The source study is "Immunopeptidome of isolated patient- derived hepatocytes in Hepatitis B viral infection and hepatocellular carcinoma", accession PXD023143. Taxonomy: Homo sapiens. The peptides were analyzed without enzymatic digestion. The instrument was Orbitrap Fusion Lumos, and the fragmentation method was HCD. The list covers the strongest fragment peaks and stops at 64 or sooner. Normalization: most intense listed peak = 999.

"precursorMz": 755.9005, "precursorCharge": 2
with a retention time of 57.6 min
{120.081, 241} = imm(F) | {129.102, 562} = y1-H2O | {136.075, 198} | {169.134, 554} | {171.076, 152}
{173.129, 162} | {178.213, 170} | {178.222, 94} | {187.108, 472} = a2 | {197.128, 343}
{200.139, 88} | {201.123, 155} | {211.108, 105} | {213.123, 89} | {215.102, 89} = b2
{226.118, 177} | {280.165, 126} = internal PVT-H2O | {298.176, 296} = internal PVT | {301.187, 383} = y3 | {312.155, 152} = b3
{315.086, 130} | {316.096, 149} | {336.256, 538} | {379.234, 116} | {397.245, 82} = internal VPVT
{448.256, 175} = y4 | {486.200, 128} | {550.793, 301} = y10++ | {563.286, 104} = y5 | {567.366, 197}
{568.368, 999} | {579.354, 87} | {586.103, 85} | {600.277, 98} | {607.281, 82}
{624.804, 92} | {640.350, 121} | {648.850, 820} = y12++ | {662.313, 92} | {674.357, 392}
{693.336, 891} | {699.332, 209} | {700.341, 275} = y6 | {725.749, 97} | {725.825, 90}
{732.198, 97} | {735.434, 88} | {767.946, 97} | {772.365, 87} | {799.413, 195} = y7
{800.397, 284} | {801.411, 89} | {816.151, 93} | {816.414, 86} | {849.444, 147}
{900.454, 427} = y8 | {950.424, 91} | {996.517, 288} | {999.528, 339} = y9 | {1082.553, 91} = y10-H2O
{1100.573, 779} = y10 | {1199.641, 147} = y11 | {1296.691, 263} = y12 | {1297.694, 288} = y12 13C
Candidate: DVPVTVTVHDFPGK - firm
Theoretical neutral mass: 1509.7827 Da
Bonds covered: 10 of 13
Neutral mass: 1509.786 Da
Order not fixed by the main ion series: D1-V2, P12-K14